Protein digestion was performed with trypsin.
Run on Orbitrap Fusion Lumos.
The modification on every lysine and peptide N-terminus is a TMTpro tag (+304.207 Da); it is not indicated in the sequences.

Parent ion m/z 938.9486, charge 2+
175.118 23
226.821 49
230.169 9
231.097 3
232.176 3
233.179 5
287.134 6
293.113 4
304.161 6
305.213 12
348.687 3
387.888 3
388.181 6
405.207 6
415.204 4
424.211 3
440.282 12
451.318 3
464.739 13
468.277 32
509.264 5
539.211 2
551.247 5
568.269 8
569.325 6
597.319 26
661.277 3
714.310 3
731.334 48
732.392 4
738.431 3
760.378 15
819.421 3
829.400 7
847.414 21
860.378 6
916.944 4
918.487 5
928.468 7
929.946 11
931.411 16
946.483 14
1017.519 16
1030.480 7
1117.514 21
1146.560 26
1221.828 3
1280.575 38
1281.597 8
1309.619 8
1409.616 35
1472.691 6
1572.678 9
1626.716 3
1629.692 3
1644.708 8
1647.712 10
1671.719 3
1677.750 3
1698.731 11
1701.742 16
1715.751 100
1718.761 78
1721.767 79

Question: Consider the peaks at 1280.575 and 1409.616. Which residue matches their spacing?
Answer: It works out to 129.041, which fits glutamate (E) (residue mass 129.043).

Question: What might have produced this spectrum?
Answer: YEYSVAEYYTER (confidence 99%)

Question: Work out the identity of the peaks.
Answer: 175.118 -> y1 | 231.097 -> int TE | 287.134 -> y2-17 | 293.113 -> int EY | 304.161 -> y2 | 305.213 -> cleaved tag | 388.181 -> y3-17 | 405.207 -> y3 | 440.282 -> a1 | 468.277 -> b1 | 551.247 -> y4-17 | 568.269 -> y4 | 569.325 -> a2 | 597.319 -> b2 | 714.310 -> y5-17 | 731.334 -> y5 | 732.392 -> a3 | 760.378 -> b3 | 819.421 -> a4 | 829.400 -> b4-18 | 847.414 -> b4 | 860.378 -> y6 | 918.487 -> a5 | 928.468 -> b5-18 | 929.946 -> p-18^2 | 931.411 -> y7 | 946.483 -> b5 | 1017.519 -> b6 | 1030.480 -> y8 | 1117.514 -> y9 | 1146.560 -> b7 | 1280.575 -> y10 | 1309.619 -> b8 | 1409.616 -> y11 | 1472.691 -> b9

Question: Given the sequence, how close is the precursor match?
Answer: A theoretical m/z of 938.9499 puts the error at -1.3 ppm.

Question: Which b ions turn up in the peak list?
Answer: b1, b2, b3, b4, b5, b6, b7, b8 and b9.

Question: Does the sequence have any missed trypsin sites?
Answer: No missed sites.